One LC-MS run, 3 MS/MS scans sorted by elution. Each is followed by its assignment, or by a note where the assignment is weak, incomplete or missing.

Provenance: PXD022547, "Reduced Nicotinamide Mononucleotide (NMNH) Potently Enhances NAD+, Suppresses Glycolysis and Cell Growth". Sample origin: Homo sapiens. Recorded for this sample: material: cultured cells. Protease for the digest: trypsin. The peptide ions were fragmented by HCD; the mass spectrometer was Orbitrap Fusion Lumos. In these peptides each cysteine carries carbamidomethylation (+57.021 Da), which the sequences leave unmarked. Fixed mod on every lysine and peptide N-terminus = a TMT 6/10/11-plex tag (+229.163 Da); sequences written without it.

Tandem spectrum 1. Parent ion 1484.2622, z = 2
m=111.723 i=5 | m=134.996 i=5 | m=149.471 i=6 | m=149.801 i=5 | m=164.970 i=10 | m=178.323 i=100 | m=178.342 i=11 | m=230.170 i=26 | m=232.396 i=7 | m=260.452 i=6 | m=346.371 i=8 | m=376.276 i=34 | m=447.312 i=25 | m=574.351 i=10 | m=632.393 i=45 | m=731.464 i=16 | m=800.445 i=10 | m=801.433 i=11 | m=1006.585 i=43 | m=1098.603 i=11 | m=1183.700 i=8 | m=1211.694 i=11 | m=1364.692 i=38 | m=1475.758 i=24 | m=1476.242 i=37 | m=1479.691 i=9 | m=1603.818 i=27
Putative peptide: TSRPENAIIYNN[Deamidated]NEDFQVGQAK 0.90
Theoretical neutral mass: 2966.5140 Da; Bonds covered: 10 of 21; Order not fixed by the main ion series: T1-R3, P4-E5, N6-I8, Y10-N12, N13-D15, F16-Q17, G19-Q20
Peak annotations: intact tag = 230.17 | y1 = 376.28 | y2 = 447.31 | b3 = 574.35 | y4 = 632.39 | y5 = 731.46 | b5 = 800.45 | y7 = 1006.59 | b8 = 1098.60 | a9 = 1183.70 | b9 = 1211.69 | y10 = 1364.69 | prec-17^2 = 1475.76 | b12 = 1603.82

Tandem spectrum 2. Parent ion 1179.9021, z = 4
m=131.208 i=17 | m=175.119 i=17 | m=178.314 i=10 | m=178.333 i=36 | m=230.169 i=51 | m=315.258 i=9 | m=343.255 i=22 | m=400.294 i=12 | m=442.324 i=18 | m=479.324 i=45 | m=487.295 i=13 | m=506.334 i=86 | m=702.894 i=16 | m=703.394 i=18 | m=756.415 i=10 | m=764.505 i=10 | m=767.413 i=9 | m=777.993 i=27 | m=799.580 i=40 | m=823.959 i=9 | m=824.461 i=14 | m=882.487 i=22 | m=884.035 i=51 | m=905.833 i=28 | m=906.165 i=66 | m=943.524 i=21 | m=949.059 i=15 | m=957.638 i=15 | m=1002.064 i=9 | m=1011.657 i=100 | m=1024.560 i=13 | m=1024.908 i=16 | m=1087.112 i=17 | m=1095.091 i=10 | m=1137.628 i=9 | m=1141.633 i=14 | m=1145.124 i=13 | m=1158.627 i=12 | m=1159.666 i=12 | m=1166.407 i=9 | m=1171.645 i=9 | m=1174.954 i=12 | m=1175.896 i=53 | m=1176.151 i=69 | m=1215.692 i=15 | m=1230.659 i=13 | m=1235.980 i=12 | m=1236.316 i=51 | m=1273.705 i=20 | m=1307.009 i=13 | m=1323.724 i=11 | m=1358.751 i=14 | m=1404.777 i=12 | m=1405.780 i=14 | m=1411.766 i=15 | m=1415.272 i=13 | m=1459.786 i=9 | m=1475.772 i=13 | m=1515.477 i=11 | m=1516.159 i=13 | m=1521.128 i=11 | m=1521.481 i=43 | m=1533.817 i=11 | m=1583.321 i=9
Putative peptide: IVKPN[Deamidated]GEKPDEFESGISQALLELEMNSDLKAQLR 0.90
Theoretical neutral mass: 4715.5867 Da; Bonds covered: 15 of 33; Order not fixed by the main ion series: P4-N5, G6-K8, P9-D10, E11-G15, I16-A19, L21-E22, M25-D28, L29-K30, A31-L33
Peak annotations: y1 = 175.12 | intact tag = 230.17 | a1 = 315.26 | b1 = 343.26 | b3^2 = 400.29 | b2 = 442.32 | y6^2 = 479.32 | y4 = 487.30 | b5^2 = 506.33 | y10^2 = 702.89 | y10^2+i = 703.39 | y11^2 = 767.41 | b8^2 = 777.99 | b3 = 799.58 | y12^2 = 823.96 | y12^2+i = 824.46 | b10^2 = 884.04 | b19^3 = 905.83 | b19^3+i = 906.17 | b20^3 = 943.52 | y6 = 957.64 | b5 = 1011.66 | b15^2 = 1158.63 | y29^3 = 1235.98 | y10 = 1404.78 | b20-18^2 = 1405.78 | y24^2 = 1475.77 | y11 = 1533.82

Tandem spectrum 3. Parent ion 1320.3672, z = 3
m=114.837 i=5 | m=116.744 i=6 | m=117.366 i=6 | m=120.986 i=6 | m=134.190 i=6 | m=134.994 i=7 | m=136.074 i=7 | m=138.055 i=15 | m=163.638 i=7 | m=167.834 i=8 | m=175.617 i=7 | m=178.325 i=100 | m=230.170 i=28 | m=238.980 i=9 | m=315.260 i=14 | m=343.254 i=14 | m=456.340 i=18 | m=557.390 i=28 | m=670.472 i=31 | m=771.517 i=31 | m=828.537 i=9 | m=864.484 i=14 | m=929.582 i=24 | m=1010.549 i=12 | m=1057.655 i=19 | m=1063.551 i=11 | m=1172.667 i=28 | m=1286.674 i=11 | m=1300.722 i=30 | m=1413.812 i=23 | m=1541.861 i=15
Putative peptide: IITITGTQDQIQNAQYLLQN[Deamidated]SVKQYADVEGF as its M+1 isotope 0.35; IITITGTQDQIQN[Deamidated]AQYLLQNSVKQYADVEGF as its M+1 isotope 0.20; IITITGTQDQIQNAQYLLQNSVKQ[Deamidated]YADVEGF as its M+1 isotope 0.10; IITITGTQDQIQNAQYLLQ[Deamidated]NSVKQYADVEGF as its M+1 isotope 0.10
Peak annotations, taking the likeliest candidate: immonium Y = 136.07 | intact tag = 230.17 | a1 = 315.26 | b1 = 343.25 | b2 = 456.34 | b3 = 557.39 | b4 = 670.47 | b5 = 771.52 | b6 = 828.54 | b7 = 929.58 | b8 = 1057.66 | b9 = 1172.67 | b10 = 1300.72 | b11 = 1413.81 | b12 = 1541.86